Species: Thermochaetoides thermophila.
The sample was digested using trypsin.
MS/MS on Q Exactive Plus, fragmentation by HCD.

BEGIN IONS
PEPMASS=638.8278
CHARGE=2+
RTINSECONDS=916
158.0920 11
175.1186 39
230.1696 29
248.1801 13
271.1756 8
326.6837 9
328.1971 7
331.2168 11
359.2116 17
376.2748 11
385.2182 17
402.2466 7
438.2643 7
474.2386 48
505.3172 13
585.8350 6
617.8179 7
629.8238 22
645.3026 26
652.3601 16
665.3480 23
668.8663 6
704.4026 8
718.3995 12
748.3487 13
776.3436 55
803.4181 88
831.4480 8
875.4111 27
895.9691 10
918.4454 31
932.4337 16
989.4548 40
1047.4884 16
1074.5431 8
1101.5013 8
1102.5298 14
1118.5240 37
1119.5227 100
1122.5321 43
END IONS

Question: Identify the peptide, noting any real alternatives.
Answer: [+229.1629]-EDGGGMVGGLR - high

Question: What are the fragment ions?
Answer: y1 = 175.1186, y4 = 402.2466, y9 = 803.4181, y10 = 918.4454, b1 = 359.2116, b2 = 474.2386, b5 = 645.3026, b6 = 776.3436, b7 = 875.4111, b8 = 932.4337, b9 = 989.4548, b10 = 1102.5298, y1-NH3 = 158.0920, y2-NH3 = 271.1756, y3-NH3 = 328.1971, y4-NH3 = 385.2182, a1 = 331.2168, a6 = 748.3487, a10 = 1074.5431, precursor-H2O++ = 629.8238, tag ion = 230.1696